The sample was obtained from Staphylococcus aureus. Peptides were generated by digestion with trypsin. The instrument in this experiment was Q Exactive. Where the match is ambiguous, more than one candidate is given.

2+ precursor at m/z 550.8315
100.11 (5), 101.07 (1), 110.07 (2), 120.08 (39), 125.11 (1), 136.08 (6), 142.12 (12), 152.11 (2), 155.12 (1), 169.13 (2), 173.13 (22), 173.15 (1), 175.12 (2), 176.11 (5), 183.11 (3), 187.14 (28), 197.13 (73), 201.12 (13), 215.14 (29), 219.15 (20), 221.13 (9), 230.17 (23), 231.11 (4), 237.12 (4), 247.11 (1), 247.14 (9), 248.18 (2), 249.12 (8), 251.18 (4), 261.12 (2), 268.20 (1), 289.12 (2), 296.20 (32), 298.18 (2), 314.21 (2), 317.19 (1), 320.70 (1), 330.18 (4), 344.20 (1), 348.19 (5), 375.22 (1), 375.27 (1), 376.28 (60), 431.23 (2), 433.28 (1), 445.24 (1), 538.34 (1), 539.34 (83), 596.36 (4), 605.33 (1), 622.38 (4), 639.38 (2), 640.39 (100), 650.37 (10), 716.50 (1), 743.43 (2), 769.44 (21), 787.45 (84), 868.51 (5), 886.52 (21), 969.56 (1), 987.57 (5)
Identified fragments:
ion	m/z
imm(F)	120.08
imm(Y)	136.08
int TV-CO	173.13
int TV-H2O	183.11
a2	187.14
b2-H2O	197.13
int TV	201.12
b2	215.14
int VF-CO	219.15
int FT-CO	221.13
tag ion	230.17
int FT-H2O	231.11
int VF	247.14
int FT	249.12
b3-H2O	296.20
b3	314.21
int TVF-H2O	330.18
int TVF	348.19
y1	376.28
y2	539.34
y3-H2O	622.38
y3	640.39
y4-H2O	769.44
y4	787.45
y5-H2O	868.51
y5	886.52
y6-H2O	969.56
y6	987.57
Ranking:
1. ITVFTYK[TMT6plex]	99%
Modifications: a TMT 6/10/11-plex tag on K7
Formula: C51[13C]4H86N9[15N]O13
Share of listed intensity explained: 89%
Cleavages seen: 6 of 6
Source protein: Large ribosomal subunit protein bL21 (rplU, Q93EP0)
Organism: Staphylococcus aureus
Precursor neutral mass: 1099.648 Da
Stretches of unproven order: none